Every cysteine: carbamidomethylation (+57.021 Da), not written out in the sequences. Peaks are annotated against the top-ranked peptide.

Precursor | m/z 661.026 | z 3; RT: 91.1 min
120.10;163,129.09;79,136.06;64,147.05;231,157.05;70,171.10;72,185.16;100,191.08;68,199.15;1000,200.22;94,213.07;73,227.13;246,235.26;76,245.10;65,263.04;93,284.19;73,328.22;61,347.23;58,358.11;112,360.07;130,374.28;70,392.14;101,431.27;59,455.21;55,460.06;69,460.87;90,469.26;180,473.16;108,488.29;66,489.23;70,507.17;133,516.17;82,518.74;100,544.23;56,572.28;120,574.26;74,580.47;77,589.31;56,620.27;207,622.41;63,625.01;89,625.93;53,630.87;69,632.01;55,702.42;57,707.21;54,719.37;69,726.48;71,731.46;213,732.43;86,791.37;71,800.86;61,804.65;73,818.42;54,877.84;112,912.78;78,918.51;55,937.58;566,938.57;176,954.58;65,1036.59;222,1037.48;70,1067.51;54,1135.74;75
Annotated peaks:
147.05 → y1 +K
347.23 → y3 +SI
589.31 → y5 +EL
726.48 → y6 +H
937.58 → y8 +PN
469.26 → y8++
1036.59 → y9 +V
518.74 → y9++
1135.74 → y10 +V
625.01 → y11++ +L
804.65 → y14++ +DED
877.84 → y15++ +F
227.13 → b2 +LI
374.28 → b3 +F
489.23 → b4 +D
473.16 → b8++
129.09 → y1-H2O
572.28 → y5-NH3
199.15 → a2
120.10 → immonium F
938.57 → y8 isotope
1037.48 → y9 isotope
Sequences that fit: {"LIFDEDLVVPNHELSIK": "99%"}
Modifications: none
Molecular formula: C91H145N21O28
Theoretical neutral mass: 1980.0568 Da
Intensity explained: 54%
Source protein: UvrABC system protein A (uvrA, A0A7Y7QTG7)
Order taken from the database: E5-D6, P10-N11, E13-L14, S15-I16

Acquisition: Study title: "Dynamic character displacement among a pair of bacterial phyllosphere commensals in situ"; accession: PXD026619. Species listed for the study: Rhizobium sp. Leaf68 and Sphingomonas sp. Leaf257. Proteins were proteolysed with trypsin. MS/MS on Orbitrap Fusion, fragmentation by HCD. Fragment masses are of low resolution, good to about 0.5 m/z.